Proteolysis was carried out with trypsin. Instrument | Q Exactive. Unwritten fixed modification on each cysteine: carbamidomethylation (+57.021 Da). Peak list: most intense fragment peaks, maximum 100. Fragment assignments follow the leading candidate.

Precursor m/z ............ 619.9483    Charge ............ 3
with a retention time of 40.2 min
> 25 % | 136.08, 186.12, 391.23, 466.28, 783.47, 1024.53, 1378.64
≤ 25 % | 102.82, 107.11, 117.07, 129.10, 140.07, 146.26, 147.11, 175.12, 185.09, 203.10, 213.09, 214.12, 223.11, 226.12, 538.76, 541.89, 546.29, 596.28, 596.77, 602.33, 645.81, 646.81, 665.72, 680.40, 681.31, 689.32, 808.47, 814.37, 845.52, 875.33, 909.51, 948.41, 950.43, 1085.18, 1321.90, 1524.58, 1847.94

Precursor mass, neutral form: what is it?
It comes to 1856.823 Da, via (m/z − 1.00728) × 3.

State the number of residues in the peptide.
A total of 15 residues.

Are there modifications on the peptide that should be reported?
No modifications to list.

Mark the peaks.
175.12 = y1 +R; 546.29 = y4 +ELE; 948.41 = y7 +CNQ; 538.76 = y8 2+ +K; 596.28 = y9 2+ +D; 645.81 = y10 2+ +V; 689.32 = y11 2+ +S; 814.37 = y13 2+ +SY; 213.09 = b2-H2O; 203.10 = a2; 136.08 = Y immonium

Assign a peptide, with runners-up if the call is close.
  ETSYSVDKCNQELER, secure

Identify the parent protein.
MIP22547p1 (Ccy-RA, A0A0D4RRR4), residues 522 to 536 (not unique: other genes encoding it, 1).